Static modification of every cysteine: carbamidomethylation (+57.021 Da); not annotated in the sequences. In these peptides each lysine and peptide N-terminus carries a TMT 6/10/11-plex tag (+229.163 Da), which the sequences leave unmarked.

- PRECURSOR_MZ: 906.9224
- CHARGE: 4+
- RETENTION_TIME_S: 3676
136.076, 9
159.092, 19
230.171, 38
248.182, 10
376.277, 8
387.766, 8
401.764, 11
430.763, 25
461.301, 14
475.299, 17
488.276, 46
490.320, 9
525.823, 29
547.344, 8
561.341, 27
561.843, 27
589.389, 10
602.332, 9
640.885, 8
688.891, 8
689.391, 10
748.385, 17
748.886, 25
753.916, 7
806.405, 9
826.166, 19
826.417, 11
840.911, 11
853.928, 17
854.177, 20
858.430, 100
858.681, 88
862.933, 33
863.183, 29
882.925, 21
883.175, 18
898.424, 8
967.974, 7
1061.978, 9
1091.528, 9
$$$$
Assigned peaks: 376.277 [y1 +K], 490.320 [y2 +N], 589.389 [y3 +V], 430.763 [y5^2+ +RD], 488.276 [y6^2+ +D], 602.332 [y8^2+ +ID], 748.385 [y10^2+ +YE], 401.764 [b3^2+ +KNT], 475.299 [b4^2+ +F], 525.823 [b5^2+ +T], 561.341 [b6^2+ +A], 688.891 [b8-H3PO4^2+], 136.076 [imm. Y], 159.092 [imm. W], 230.171 [tag ion], 561.843 [b6^2+ iso1], 689.391 [b8-H3PO4^2+ iso1], 748.886 [y10^2+ iso1]
Peptide matches:
#1 KNTFTAWS(ph)EEDS(ph)DYEIDDRDVNK 90%
#2 KNTFTAWS(ph)EEDSDY(ph)EIDDRDVNK 5%
Elemental formula: C142[13C]12H235N34[15N]3O59P2; Monoisotopic mass: 3623.6315 Da; Precursor error: +8.0 ppm; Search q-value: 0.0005; Organism: Mus musculus; Residues the ladder does not order: K1-T3, W7-D13, Y14-E15, I16-D17, R19-D20

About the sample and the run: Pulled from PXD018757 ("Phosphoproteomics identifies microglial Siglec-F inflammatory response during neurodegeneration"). The sample derives from Mus musculus. Phosphoproteomics of mouse models of neurodegeneration (CK-p25, 5XFAD, Tau P301S) in hippocampus and cortex, compared with wild-type or control mice. TMT-multiplexed peptides were enriched for phosphotyrosine, MAPK/CDK substrate motifs or global phosphopeptides. The sample: method: TMT labelled, phosphopeptide enrichment, LC-MS/MS. Protease for the digest: trypsin. Fragmentation type: HCD.